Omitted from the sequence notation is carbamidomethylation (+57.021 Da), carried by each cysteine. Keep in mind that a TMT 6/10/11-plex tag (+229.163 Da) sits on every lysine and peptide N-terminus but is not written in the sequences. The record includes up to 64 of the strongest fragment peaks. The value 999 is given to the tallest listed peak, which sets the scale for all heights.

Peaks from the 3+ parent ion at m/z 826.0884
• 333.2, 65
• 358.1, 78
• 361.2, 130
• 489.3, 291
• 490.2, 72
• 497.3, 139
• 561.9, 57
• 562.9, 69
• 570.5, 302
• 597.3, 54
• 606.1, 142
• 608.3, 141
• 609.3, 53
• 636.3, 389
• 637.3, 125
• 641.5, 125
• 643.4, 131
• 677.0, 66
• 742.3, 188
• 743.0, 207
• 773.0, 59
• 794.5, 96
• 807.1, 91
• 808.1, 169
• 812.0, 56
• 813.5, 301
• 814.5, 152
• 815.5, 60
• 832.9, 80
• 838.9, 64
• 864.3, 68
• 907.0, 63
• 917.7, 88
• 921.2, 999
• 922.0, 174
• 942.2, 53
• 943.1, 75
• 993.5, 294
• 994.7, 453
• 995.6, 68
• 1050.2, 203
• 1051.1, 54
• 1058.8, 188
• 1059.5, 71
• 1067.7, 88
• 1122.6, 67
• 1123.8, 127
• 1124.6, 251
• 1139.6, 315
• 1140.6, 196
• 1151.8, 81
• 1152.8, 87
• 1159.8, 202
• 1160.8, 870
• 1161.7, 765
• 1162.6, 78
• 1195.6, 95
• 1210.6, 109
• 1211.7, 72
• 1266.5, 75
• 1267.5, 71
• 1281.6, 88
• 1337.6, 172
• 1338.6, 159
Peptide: MQFPMEMAAAP(ox)GRP(ox)GPP(ox)GK (prob. 65%)
Neutral mass: 2475.243 Da
Peak assignments:
  333.2 a1
  361.2 b1
  489.3 b2
  490.2 b2 isotope
  497.3 b6(2+)
  570.5 y9(2+)
  606.1 y10(2+)
  608.3 a3
  636.3 b3
  637.3 b3 isotope
  641.5 y11(2+)
  643.4 y4
  677.0 y12(2+)
  742.3 y13(2+)
  807.1 y14(2+)
  813.5 y6
  814.5 y6 isotope
  864.3 b5
  917.7 b15(2+)
  921.2 y16(2+)
  993.5 b6
  994.7 y17(2+)
  1058.8 y18(2+)
  1122.6 y9-NH3
  1124.6 b7
  1139.6 y9
  1140.6 y9 isotope
  1195.6 b8
  1210.6 y10
  1211.7 y10 isotope
  1266.5 b9
  1267.5 b9 isotope
  1281.6 y11
  1337.6 b10
  1338.6 b10 isotope

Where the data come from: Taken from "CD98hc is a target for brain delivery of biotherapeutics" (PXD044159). Origin (species): Homo sapiens. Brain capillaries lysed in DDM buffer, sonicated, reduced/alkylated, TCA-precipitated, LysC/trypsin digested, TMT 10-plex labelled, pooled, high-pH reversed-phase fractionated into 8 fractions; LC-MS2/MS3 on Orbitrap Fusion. enzyme=trypsin. Acquired on Orbitrap Fusion with CID. Low-resolution MS/MS; allow 0.5 m/z on fragment masses.